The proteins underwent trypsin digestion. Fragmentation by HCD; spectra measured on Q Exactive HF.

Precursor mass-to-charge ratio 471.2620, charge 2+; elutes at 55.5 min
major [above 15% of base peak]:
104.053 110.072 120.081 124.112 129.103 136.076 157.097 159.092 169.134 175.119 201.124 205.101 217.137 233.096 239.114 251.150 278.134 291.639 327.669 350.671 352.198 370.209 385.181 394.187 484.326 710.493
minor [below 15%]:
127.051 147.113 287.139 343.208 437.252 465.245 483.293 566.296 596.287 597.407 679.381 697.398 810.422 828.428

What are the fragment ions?
104.05	imm M
110.07	imm H
217.14	a(2)
352.20	y(3)-H2O
370.21	y(3)
465.25	int DVLH
483.29	y(4)
679.38	y(6)-H2O
697.40	y(6)
810.42	b(7)
828.43	y(7)

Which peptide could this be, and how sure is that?
IMDVLHTL
Posterior probability: 0.99

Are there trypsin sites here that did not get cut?
Missed sites: 0.